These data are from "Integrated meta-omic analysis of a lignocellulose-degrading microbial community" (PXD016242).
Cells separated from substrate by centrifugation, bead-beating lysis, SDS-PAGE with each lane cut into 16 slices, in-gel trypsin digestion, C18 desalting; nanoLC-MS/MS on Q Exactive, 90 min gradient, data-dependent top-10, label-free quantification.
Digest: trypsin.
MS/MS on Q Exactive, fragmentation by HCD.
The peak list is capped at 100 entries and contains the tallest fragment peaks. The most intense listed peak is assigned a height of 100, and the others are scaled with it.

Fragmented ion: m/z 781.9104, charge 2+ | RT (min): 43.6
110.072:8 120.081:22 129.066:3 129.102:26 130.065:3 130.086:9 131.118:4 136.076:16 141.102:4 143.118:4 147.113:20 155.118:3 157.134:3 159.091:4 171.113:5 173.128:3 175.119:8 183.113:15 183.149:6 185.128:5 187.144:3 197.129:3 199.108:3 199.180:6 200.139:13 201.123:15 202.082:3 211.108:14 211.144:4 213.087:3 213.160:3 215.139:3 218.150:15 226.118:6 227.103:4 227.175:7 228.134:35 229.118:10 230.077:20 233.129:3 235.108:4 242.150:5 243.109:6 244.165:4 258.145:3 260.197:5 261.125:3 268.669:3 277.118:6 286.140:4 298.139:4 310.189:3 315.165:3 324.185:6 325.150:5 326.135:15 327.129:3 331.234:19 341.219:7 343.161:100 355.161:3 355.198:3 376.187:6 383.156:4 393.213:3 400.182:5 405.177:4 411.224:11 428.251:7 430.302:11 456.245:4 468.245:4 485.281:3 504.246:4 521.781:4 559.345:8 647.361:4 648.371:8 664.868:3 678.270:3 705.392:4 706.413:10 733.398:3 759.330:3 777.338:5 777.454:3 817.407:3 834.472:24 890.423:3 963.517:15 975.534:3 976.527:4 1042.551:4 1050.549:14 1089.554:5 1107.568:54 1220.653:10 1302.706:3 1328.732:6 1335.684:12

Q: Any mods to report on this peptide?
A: Yes. To report: deamidation on N3.

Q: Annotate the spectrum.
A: 147.113: y1 +K, 218.150: y2 +A, 331.234: y3 +L, 430.302: y4 +V, 559.345: y5 +E, 706.413: y6 +F, 777.454: y7 +A, 834.472: y8 +G, 963.517: y9 +E, 1050.549: y10 +S, 1107.568: y11 +G, 1220.653: y12 +L, 1335.684: y13 +N(+0.98), 228.134: b2 +LN, 343.161: b3 +N(+0.98), 456.245: b4 +L, 129.102: y1-H2O, 130.086: y1-NH3, 201.123: y2-NH3, 1089.554: y11-H2O, 211.108: b2-NH3, 325.150: b3-H2O, 326.135: b3-NH3, 200.139: a2, 315.165: a3, 428.251: a4, 129.066: GA internal, 143.118: LG-CO internal, 157.134: LA-CO internal, 171.113: LG internal, 185.128: LA internal, 202.082: NN(+0.98)-CO internal, 213.160: VL internal, 229.118: N(+0.98)L internal, 230.077: NN(+0.98) internal, 258.145: LGS internal, 277.118: FE internal, 286.140: N(+0.98)LG internal, 376.187: FEV internal, 400.182: NN(+0.98)LG internal, 405.177: EGAF internal, 120.081: imm F

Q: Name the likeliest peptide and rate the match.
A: LNN(+0.98)LGSEGAFEVLAK
How sure: 98%

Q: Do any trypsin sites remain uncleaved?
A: No missed sites.